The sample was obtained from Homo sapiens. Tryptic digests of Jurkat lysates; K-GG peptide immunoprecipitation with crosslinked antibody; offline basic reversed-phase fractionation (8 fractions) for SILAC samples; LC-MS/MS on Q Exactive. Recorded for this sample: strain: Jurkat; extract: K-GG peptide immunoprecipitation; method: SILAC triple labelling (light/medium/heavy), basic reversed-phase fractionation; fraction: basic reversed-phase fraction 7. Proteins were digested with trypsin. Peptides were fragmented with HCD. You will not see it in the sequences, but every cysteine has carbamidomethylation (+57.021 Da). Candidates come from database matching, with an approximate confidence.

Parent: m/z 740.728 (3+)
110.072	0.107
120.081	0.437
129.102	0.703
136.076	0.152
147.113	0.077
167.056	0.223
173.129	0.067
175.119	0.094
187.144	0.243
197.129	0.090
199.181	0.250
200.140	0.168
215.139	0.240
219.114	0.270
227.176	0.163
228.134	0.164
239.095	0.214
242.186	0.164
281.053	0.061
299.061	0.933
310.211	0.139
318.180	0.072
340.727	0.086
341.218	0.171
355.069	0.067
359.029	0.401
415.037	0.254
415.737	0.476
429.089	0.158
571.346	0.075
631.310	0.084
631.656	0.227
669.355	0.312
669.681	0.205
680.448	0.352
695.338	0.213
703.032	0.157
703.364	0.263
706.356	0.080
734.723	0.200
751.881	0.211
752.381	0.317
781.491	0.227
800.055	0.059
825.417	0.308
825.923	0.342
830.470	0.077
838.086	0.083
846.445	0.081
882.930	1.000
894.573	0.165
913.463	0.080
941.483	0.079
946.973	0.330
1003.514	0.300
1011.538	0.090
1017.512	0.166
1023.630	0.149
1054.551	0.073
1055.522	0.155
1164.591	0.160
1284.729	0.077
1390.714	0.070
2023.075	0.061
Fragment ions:
* 175.119 = y1
* 830.470 = y7
* 415.737 = y7^2
* 631.310 = y11^2
* 695.338 = y12^2
* 751.881 = y13^2
* 825.417 = y14^2
* 882.930 = y15^2
* 946.973 = y16^2
* 631.656 = y16^3
* 1003.514 = y17^2
* 703.032 = y18^3
* 215.139 = b2
* 571.346 = b5
* 1390.714 = b12
* 197.129 = b2-H2O
* 310.211 = b3-H2O
* 187.144 = a2
* 734.723 = prec-H2O^3
* 120.081 = Imm-F
* 703.364 = y18^3 iso1
* 752.381 = y13^2 iso1
* 825.923 = y14^2 iso1
Best candidate: ITLKDFLQAMNDIRPSAMR
Probability: 0.99
Modifications: none | Elemental formula: C96H162N28O28S2 | Explained intensity: 44% | Bonds covered: 10 of 18 | Protein: ATPase family gene 2 protein homolog A (AFG2A, Q8NB90) | Neutral mass: 2219.162 Da | Order not fixed by the main ion series: A9-D12, I13-M18